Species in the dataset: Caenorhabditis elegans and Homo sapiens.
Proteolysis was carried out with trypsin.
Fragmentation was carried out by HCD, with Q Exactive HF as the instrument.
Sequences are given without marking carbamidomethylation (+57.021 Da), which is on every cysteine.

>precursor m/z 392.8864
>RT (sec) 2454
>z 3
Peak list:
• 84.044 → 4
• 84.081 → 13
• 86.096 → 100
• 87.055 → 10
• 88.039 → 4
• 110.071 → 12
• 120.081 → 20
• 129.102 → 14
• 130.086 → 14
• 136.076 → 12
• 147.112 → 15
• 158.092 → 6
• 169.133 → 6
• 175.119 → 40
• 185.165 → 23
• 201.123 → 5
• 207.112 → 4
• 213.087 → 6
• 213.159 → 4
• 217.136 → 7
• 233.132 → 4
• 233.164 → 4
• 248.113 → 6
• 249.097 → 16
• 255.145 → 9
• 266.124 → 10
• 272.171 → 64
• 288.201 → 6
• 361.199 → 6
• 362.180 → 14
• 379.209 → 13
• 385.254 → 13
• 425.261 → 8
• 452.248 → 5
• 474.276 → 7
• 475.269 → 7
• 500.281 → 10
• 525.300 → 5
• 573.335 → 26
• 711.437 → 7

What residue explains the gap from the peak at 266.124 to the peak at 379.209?
The difference is 113.085, which corresponds to leucine or isoleucine (L/I), residue mass 113.084.

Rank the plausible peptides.
QHLLANDIPR, 99%

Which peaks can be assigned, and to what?
mz,ion
86.10,immonium L/I
272.17,y2
175.12,y1
249.10,b2-NH3
362.18,b3-NH3
385.25,y3
379.21,b3
110.07,immonium H
87.06,immonium N
266.12,b2
500.28,y4
255.15,y2-NH3
474.28,b4-H2O
475.27,b4-NH3
248.11,b2-H2O
361.20,b3-H2O
158.09,y1-NH3
84.04,immonium Q-NH3
88.04,immonium D

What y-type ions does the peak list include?
y1, y2, y3 and y4.